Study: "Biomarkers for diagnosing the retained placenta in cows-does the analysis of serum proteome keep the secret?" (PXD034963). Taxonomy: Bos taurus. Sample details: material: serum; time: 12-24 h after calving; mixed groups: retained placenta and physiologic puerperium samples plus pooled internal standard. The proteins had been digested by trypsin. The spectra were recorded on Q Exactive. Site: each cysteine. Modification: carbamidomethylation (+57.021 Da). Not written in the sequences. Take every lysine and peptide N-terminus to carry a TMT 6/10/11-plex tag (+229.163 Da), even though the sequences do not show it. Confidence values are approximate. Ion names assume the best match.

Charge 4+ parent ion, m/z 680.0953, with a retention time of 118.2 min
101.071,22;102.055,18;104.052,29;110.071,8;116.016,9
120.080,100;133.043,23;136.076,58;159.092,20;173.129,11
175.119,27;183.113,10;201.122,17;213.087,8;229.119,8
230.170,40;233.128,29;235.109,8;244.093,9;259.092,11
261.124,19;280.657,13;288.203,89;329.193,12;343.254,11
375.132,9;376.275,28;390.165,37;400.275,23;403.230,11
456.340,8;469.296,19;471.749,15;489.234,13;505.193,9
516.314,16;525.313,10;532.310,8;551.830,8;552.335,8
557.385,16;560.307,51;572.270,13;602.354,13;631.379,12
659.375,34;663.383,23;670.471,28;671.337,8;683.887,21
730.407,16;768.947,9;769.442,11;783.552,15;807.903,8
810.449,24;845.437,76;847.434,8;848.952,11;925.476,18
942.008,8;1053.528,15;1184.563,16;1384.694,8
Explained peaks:
ion	m/z
y_1 +R	175.119
y_2 +L	288.203
y_3 +D	403.230
y_4 +I	516.314
y_5 +F	663.383
y_6 +F	810.449
y_7 +D	925.476
y_8 +Q	1053.528
y_9 +M	1184.563
y_11 +TV	1384.694
b_2 +GI	400.275
b_3 +C	560.307
b_4 +V	659.375
b_5 +A	730.407
b_6 +D	845.437
a_3	532.310
a_4	631.379
int(VT-CO)	173.129
int(VT-H2O)	183.113
int(VT)	201.122
int(DP)	213.087
int(EV)	229.119
int(PY-CO)	233.128
int(QD)	244.093
int(PY)	261.124
int(MQD)	375.132
int(PYE)	390.165
int(PYEV)	489.234
int(DPYE)	505.193
imm(Q)	101.071
imm(E)	102.055
imm(M)	104.052
imm(F)	120.080
imm(C(cam))	133.043
imm(Y)	136.076
whole tag	230.170
Likeliest peptide: GICVADPYEVTVMQDFFIDLR [high, 99%]
Chemical formula: C120[13C]4H190N27[15N]O36S2 | Calculated mass: 2716.3444 Da | Share of listed intensity explained: 73% | Bonds covered: 15 of 20 | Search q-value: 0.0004 | Protein match: Complement C3 (C3, Q2UVX4) | Location: 813-833 | Measured neutral mass: 2716.352 Da